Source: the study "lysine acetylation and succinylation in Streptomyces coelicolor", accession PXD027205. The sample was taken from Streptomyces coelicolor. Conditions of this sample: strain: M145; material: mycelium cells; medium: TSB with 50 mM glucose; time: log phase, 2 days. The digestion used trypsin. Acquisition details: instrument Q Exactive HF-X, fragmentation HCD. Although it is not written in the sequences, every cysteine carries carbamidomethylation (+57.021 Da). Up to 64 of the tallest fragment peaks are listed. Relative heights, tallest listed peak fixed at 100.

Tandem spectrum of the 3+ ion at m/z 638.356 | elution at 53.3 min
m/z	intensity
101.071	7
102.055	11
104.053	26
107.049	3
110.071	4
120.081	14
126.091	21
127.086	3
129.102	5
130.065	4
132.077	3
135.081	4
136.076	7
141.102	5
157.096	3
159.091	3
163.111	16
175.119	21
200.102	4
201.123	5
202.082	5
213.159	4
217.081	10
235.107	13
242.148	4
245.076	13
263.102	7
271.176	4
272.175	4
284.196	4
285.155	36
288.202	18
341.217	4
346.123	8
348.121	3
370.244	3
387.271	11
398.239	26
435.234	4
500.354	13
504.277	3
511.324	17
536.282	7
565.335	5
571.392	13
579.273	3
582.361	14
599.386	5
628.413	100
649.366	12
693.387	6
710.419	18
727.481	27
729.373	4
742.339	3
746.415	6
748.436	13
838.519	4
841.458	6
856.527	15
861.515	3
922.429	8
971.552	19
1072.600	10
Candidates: {"NK(ac)LLAQMTDEVGALVLR": "99%"}
Explained intensity: 75%
From protein: Uncharacterized protein (SCO2999, Q8CJY0)
Residues: 1237-1253
Order not fixed by the main ion series: N1-K2
Fragment assignments:
y1: 175.12
y2: 288.20
y3: 387.27
y4: 500.35
y5: 571.39
y6: 628.41
y7: 727.48
y8: 856.53
y9: 971.55
y10: 1072.60
b2: 285.16
b3: 398.24
b4: 511.32
b5: 582.36
b6: 710.42
b7: 841.46
y2-NH3: 271.18
y8-H2O: 838.52
b5-NH3: 565.34
b6-NH3: 693.39
a3: 370.24
int(VG-CO): 129.10
int(VG): 157.10
int(AQ): 200.10
int(LV): 213.16
int(TD): 217.08
int(GAL): 242.15
int(DE): 245.08
int(K(ac)L): 284.20
int(VGAL): 341.22
int(TDE): 346.12
int(MTD): 348.12
imm Q: 101.07
imm E: 102.06
imm M: 104.05
imm K(ac)-NH3: 126.09